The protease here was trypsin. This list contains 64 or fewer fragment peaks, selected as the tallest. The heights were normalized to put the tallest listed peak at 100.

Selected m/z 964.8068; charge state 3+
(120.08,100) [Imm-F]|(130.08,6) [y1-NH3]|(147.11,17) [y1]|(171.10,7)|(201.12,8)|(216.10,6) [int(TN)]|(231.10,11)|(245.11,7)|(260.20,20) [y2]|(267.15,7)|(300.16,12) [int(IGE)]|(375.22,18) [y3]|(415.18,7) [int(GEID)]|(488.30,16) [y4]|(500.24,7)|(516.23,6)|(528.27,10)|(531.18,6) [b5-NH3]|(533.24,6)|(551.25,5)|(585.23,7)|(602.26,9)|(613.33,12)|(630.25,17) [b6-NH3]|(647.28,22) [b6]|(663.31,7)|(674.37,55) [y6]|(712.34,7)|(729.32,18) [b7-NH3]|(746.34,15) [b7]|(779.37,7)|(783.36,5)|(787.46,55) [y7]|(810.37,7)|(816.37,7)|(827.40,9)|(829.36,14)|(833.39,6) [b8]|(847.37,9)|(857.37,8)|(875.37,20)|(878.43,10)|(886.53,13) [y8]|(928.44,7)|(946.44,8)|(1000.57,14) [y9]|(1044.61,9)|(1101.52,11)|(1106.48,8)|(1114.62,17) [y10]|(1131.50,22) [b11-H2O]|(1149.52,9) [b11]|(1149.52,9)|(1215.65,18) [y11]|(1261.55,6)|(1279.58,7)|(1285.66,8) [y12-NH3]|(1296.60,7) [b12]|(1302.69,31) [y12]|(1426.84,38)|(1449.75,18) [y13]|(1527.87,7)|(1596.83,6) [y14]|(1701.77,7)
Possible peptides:
1. FDNGNVVSTNTFFFSTNNVIGEIDIK (99%)
Calculated mass: 2891.3978 Da; Precursor error: +0.3 ppm; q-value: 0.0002; Precursor neutral mass: 2891.399 Da; Specificity: one end was not made by the enzyme; Residues whose order the peaks leave open: F1-V6, T9-T11, G21-E22